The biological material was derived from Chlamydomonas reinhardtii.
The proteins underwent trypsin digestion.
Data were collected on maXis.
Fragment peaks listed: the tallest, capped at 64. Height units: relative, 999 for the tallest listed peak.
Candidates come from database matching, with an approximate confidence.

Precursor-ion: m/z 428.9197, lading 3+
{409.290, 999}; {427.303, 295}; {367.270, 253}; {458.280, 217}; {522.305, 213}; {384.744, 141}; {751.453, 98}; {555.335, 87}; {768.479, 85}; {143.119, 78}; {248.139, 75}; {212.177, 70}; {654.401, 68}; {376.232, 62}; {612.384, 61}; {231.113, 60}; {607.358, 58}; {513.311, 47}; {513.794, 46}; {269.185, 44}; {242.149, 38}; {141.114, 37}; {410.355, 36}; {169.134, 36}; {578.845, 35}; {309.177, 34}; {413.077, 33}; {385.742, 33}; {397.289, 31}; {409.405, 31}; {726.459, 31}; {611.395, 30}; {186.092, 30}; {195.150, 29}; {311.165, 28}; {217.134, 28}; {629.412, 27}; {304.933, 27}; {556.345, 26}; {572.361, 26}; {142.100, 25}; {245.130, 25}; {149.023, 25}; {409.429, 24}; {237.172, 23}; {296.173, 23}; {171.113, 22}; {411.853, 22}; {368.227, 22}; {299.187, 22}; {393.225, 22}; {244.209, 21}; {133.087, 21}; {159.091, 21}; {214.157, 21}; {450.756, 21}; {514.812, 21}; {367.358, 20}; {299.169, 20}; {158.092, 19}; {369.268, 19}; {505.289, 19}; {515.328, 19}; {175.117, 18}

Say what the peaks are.
y1	175.117
y4	515.328
y5	572.361
y7	768.479
y7(2+)	384.744
y8(2+)	458.280
y9(2+)	522.305
y10(2+)	578.845
y11(2+)	607.358
b3	242.149
y1-NH3	158.092
y5-NH3	555.335
y6-NH3	654.401
y7-NH3	751.453
y7-NH3(2+)	376.232
y9-NH3(2+)	513.794
a3	214.157
int. GLQ	299.169

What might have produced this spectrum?
AGLQFPVGRIAR, high, 99%

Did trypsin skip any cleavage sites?
1: after R9.

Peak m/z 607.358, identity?
The peak at m/z 607.358 belongs to y11(2+), i.e. the last 11 residues (GLQFPVGRIAR), charge 2+.

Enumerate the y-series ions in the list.
y1, y4, y5, y7, y8, y9, y10 and y11.

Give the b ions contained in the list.
b3.